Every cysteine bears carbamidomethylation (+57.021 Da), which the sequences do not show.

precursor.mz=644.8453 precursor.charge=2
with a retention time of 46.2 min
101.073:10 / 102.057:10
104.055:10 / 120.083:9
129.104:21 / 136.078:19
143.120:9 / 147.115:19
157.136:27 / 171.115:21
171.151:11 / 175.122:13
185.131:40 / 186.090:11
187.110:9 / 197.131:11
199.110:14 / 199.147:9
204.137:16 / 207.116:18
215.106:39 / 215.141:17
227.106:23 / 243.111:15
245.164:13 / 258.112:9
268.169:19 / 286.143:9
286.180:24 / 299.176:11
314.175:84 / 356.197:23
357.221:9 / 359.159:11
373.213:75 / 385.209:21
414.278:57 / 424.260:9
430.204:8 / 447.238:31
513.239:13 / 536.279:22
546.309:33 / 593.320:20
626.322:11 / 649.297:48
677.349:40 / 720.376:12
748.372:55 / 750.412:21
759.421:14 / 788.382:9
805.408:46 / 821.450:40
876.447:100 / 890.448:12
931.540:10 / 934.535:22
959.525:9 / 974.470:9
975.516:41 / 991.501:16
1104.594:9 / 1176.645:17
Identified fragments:
  876.447 y8
  314.175 b3
  805.408 y7
  975.516 y9
  677.349 y6
  215.106 b2
  546.309 y5
  447.238 y4
  286.180 a3
  175.122 y1
  299.176 internal VAQ
  101.073 Imm-Q
  104.055 Imm-M
  187.110 a2
  788.382 y7-NH3
First choice: VDVVAQMVSANR [near certain, 99%]
Mods: none | Molecular formula: C53H93N17O18S | Calculated mass: 1287.6605 Da | Matched intensity: 35% | Backbone bonds with an ion: 8 of 11 | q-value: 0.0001 | Order not shown by the fragments: V1-D2, S9-N11
Likely interfering peptide: LGGQLATLYPEK, 2+, precursor 645.37. Ions: y1 147.115, b2 171.115, b4 356.197, y3 373.213, y4 536.279, y6 750.412, y7 821.450, y8 934.535, y11 1176.645

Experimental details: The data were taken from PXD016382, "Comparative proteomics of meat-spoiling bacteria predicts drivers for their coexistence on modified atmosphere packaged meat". Recorded for this sample: material: bacterial cells; medium: meat simulation medium; time: exponential growth phase. The peptides come from proteins digested with trypsin. Acquired on Q Exactive HF-X with HCD.